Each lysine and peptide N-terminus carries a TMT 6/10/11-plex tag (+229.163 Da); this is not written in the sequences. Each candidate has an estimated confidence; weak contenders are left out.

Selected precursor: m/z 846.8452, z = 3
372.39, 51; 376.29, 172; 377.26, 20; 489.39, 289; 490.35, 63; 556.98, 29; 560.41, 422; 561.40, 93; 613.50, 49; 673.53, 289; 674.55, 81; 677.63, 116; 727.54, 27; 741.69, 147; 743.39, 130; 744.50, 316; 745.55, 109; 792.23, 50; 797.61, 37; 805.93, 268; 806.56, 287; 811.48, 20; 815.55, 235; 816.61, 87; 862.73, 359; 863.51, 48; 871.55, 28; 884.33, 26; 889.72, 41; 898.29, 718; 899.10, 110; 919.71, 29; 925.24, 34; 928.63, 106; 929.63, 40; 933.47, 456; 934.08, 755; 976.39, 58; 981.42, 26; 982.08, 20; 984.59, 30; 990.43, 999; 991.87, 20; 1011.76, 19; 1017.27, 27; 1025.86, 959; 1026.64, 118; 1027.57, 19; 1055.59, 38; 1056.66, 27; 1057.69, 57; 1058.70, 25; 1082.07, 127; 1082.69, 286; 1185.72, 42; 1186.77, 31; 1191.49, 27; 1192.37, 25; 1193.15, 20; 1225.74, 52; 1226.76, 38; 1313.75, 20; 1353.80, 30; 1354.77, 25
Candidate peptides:
* RLEDQLAGLQQELAALALK (prob. 99%)
Mods: only the fixed ones | Formula: C107[13C]8H198N28[15N]2O33 | Calculated monoisotopic mass: 2537.4947 Da | Explained intensity: 77% | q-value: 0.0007 | Protein: SUN domain-containing protein 2 (SUN2, Q9UH99) | Protein positions: 413-431
Fragment matches: {"b4++": 372.39, "y1": 376.29, "y1 isotope": 377.26, "y2": 489.39, "y2 isotope": 490.35, "b8++": 556.98, "y3": 560.41, "y3 isotope": 561.40, "b9++": 613.50, "y4": 673.53, "y4 isotope": 674.55, "b10++": 677.63, "y5-NH3": 727.54, "b11++": 741.69, "b4": 743.39, "y5": 744.50, "y5 isotope": 745.55, "b12++": 805.93, "y6": 815.55, "y6 isotope": 816.61, "b13++": 862.73, "b5": 871.55, "b14++": 898.29, "y7": 928.63, "y7 isotope": 929.63, "b15++": 933.47, "b6": 984.59, "b16++": 990.43, "b17++": 1025.86, "b7": 1055.59, "b7 isotope": 1056.66, "y8": 1057.69, "y8 isotope": 1058.70, "b18++": 1082.07, "y9": 1185.72, "y9 isotope": 1186.77, "b9": 1225.74, "b9 isotope": 1226.76, "y10": 1313.75, "b10": 1353.80, "b10 isotope": 1354.77}

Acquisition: The origin of the sample is Homo sapiens. For digestion, trypsin was used. MS/MS on Orbitrap Fusion Lumos, fragmentation by CID. Fragment masses are of low resolution, good to about 0.5 m/z.